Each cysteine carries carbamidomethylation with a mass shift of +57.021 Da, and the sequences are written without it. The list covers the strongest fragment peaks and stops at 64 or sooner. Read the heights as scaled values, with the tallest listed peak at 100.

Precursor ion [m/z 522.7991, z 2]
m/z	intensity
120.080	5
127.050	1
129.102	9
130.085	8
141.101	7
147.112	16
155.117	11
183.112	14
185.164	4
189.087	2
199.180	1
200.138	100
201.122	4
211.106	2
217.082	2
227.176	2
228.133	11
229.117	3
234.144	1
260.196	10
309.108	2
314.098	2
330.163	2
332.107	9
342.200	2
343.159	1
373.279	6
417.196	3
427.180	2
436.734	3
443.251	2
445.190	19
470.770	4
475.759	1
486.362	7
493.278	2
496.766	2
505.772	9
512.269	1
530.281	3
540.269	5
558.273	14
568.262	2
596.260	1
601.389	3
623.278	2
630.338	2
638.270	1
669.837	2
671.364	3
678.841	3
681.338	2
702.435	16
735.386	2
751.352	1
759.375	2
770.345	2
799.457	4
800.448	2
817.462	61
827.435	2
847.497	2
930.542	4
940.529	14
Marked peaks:
147.112	y1 +K
260.196	y2 +I
373.279	y3 +L
486.362	y4 +L
601.389	y5 +D
702.435	y6 +T
817.462	y7 +D
930.542	y8 +I
228.133	b2 +NI
343.159	b3 +D
129.102	y1-H2O
130.085	y1-NH3
799.457	y7-H2O
211.106	b2-NH3
427.180	b4-NH3
200.138	a2
189.087	DT-CO internal
199.180	LL-CO internal
201.122	ID-CO internal
217.082	DT internal
227.176	LL internal
229.117	ID internal
314.098	DTD-H2O internal
330.163	IDT internal
332.107	DTD internal
342.200	DLL internal
443.251	TDLL internal
445.190	IDTD internal
Proposed peptides:
* NIDTDLLIK (99%)
PTMs: none
Bonds covered: 8 of 8
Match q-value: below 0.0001
Taxon: Caenorhabditis elegans
Residues the ladder does not order: none

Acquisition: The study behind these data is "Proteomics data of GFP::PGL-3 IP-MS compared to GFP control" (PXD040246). The sample material stems from Caenorhabditis elegans. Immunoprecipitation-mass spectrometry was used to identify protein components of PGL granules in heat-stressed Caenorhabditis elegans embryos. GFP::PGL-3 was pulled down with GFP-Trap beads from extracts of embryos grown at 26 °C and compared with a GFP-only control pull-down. Conditions of this sample: material: embryos; treatment: heat stress (26 °C); extract: GFP-Trap immunoprecipitation. The protease used was trypsin. Instrument: Orbitrap Exploris 480 (fragmentation by HCD).